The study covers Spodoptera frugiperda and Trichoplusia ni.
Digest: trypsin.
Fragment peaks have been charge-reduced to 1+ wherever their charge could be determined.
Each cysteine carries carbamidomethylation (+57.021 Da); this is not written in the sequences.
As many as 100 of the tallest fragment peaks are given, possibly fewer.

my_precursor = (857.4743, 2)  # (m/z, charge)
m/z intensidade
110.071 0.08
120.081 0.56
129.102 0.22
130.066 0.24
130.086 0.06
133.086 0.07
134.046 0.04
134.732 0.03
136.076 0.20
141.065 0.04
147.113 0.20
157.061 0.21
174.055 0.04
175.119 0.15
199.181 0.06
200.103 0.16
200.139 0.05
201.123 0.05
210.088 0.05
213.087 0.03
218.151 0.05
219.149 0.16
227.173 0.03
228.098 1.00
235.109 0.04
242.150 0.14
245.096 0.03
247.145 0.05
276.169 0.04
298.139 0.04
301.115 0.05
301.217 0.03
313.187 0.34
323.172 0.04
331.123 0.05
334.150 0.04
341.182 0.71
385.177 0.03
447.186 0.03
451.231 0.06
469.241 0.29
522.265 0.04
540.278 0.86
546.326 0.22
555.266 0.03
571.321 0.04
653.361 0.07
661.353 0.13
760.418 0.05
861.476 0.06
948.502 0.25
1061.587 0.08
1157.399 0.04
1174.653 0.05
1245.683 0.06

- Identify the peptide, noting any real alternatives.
  1) [Formyl]-QALQALLSTVDTNLAK 0.90

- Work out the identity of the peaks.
  b2+ 228.098
b5+ 540.278
b3+ 341.182
a3+ 313.187
b4+ 469.241
y9+ 948.502
y1-H2O+ 129.102
y5+ 546.326
b1+ 157.061
y1+ 147.113
a2+ 200.103
LQ internal 242.150
y6+ 661.353
y10+ 1061.587
b6+ 653.361
y1-NH3+ 130.086
b4-H2O+ 451.231
y8+ 861.476
LL-CO internal 199.181
y2-NH3+ 201.123
b2-H2O+ 210.088
y2-H2O+ 200.139
DTN internal 331.123
y2+ 218.151
y7+ 760.418
b5-H2O+ 522.265
b3-H2O+ 323.172
LL internal 227.173